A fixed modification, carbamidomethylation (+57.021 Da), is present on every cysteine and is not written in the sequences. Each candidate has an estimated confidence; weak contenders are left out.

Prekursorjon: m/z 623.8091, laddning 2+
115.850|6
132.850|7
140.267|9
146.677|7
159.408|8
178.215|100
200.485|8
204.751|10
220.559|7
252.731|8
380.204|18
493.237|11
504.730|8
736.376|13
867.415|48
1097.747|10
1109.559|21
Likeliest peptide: HK(+114.04)MAQYAQR
Confidence in the match: 90%
PTMs: a diglycine remnant of ubiquitin on K2; Formula: C52H83N19O15S; Calculated monoisotopic mass: 1245.6037 Da; Intensity explained: 37%; Cleavages seen: 3 of 8; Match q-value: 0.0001; From protein: Exosome complex exonuclease RRP44 (DIS3, Q9Y2L1); Species: Homo sapiens; Observed mass: 1245.604 Da; Order not fixed by the main ion series: A4-R9
Fragment assignments: 380.20 (b(2)), 493.24 (b(3)-H2O), 736.38 (y(6)), 867.42 (y(7)), 1109.56 (y(8))

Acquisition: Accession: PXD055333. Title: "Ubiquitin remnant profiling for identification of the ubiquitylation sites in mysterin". Sampled organism(s): Homo sapiens. Digestion enzyme: trypsin. Data were collected with HCD fragmentation on Orbitrap Fusion Lumos.